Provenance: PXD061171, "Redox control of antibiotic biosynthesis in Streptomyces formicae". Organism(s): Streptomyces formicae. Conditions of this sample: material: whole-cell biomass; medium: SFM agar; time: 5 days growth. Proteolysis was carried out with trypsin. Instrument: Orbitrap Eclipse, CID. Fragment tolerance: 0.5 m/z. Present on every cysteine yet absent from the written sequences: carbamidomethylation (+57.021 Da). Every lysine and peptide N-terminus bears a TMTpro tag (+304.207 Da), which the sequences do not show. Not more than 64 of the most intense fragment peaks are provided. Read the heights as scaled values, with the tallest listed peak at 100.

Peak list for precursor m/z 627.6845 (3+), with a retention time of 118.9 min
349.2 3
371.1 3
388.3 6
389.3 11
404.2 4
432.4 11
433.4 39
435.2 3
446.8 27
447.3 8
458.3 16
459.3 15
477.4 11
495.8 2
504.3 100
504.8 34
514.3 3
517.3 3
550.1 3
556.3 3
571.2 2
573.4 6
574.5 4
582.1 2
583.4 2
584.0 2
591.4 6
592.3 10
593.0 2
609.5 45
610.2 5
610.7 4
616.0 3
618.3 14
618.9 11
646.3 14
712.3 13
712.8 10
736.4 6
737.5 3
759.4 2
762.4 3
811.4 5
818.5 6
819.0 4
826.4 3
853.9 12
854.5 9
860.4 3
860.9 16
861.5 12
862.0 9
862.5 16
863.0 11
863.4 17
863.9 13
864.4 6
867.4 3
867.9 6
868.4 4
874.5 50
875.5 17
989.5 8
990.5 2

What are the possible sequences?
VLELDDRYDVIAR
Reliability: almost certain, 99%

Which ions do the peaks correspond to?
b1+ 404.2
y7++ 446.8
y4+ 458.3
y8++ 504.3
b2+ 517.3
y5-NH3+ 556.3
y10-H2O++ 609.5
y10++ or a3+ 618.3
b9++ 712.3
y6+ 736.4
y6+ M+1 737.5
b4+ 759.4
b11++ 818.5
b12++ 853.9
b5+ 874.5
b5+ M+1 875.5

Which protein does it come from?
Small ribosomal subunit protein uS9 (rpsI, A0A291QEA9), residues 96 to 108.